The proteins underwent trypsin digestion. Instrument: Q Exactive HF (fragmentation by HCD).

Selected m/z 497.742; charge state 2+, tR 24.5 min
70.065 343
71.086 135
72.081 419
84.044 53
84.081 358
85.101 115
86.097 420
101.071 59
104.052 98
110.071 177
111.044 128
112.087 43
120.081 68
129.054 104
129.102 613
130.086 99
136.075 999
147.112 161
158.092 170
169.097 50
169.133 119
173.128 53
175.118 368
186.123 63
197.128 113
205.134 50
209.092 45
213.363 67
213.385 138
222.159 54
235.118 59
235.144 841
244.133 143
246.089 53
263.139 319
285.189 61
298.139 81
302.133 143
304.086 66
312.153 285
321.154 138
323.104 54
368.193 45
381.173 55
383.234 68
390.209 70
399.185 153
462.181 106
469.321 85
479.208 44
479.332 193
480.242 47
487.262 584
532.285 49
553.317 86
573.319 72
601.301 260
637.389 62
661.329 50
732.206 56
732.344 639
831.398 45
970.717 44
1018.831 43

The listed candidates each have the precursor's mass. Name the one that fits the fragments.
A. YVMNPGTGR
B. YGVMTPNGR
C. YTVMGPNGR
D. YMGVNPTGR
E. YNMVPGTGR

Option A, YVMNPGTGR.

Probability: 99%
What each peak is: 136.08: immonium Y | 235.14: a2 | 732.34: y7 | 487.26: y5 | 72.08: immonium V | 175.12: y1 | 70.07: immonium P | 263.14: b2 | 601.30: y6 | 158.09: y1-17 | 244.13: y5^2 | 104.05: immonium M | 390.21: y4 | 246.09: MN internal | 831.40: y8 | 112.09: immonium R-17